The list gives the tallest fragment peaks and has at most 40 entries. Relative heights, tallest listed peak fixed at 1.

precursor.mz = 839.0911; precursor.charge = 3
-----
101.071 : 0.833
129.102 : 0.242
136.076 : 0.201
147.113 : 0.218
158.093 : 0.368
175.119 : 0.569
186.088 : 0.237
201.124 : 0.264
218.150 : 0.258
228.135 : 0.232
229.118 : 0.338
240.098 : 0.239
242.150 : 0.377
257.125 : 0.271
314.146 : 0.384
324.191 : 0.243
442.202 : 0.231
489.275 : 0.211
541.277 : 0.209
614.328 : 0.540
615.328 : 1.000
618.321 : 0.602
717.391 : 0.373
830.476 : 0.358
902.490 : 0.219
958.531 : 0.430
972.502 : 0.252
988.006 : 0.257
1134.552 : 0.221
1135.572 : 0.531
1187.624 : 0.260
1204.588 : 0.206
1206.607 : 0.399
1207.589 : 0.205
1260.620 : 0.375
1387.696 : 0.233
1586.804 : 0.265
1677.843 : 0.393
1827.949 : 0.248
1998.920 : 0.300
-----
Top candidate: NAQQVM[Oxidation]LQAQEATQQLVEK[Carbamidomethyl]ER, moderate, 65% or NAQQVM[Oxidation]LQAQEATQQLVEKE[Carbamidomethyl]R, very low, 5% or another sequence or form, very low, 30%
The fragments leave the site open.
Peak labels, taking the likeliest candidate:
-----
101.071 : 0.833 = imm(Q)
129.102 : 0.242 = none
136.076 : 0.201 = none
147.113 : 0.218 = none
158.093 : 0.368 = a(2)+
175.119 : 0.569 = y(1)+
186.088 : 0.237 = b(2)+
201.124 : 0.264 = none
218.150 : 0.258 = none
228.135 : 0.232 = none
229.118 : 0.338 = none
240.098 : 0.239 = none
242.150 : 0.377 = none
257.125 : 0.271 = none
314.146 : 0.384 = b(3)+
324.191 : 0.243 = none
442.202 : 0.231 = b(4)+
489.275 : 0.211 = y(3)+
541.277 : 0.209 = b(5)+
614.328 : 0.540 = none
615.328 : 1.000 = none
618.321 : 0.602 = y(4)+
717.391 : 0.373 = y(5)+
830.476 : 0.358 = y(6)+
902.490 : 0.219 = none
958.531 : 0.430 = y(7)+
972.502 : 0.252 = none
988.006 : 0.257 = y(16)++
1134.552 : 0.221 = none
1135.572 : 0.531 = none
1187.624 : 0.260 = y(9)+
1204.588 : 0.206 = none
1206.607 : 0.399 = none
1207.589 : 0.205 = none
1260.620 : 0.375 = none
1387.696 : 0.233 = y(11)+
1586.804 : 0.265 = y(13)+
1677.843 : 0.393 = none
1827.949 : 0.248 = y(15)+
1998.920 : 0.300 = none
-----

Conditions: Source species: Trypanosoma brucei. Recorded for this sample: material: cells; time: bloodstream form. For digestion, trypsin was used. Instrument: Q Exactive. Processing: isotope clusters collapsed and converted to charge 1; other peaks left as measured.